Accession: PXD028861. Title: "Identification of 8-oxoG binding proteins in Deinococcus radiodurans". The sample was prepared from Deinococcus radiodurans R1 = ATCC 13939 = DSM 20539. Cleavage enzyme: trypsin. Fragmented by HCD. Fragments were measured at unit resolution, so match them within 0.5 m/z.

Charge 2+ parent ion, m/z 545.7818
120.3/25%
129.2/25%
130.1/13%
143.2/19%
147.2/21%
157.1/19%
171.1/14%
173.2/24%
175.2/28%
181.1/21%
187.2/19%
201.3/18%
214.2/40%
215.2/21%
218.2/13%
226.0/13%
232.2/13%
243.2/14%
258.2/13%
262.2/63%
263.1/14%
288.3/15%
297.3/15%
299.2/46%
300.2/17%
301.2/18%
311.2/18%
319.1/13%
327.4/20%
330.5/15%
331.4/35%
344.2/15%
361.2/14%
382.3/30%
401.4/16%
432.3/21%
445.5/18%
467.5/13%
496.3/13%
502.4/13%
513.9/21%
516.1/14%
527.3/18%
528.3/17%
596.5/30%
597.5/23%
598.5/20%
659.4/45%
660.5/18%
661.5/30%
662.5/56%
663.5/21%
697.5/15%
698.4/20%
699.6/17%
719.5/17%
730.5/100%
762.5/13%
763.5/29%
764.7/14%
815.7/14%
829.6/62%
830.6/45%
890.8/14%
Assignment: NM(+15.99)VAGGILGDK, probability 0.99
Mods: oxidation on M2
Formula: C45H79N13O16S
Calculated monoisotopic mass: 1089.5488 Da
Precursor error: +0.2 ppm
Bonds covered: 5 of 10
Precursor neutral mass: 1089.549 Da
Ions assigned:
730.5 y8
262.2 y2 or b2
829.6 y9
659.4 y7
129.2 y1-H2O
432.3 b4 or y4
147.2 y1
301.2 y3-H2O
660.5 y7 13C
344.2 b3-NH3
330.5 y7++
361.2 b3
319.1 y3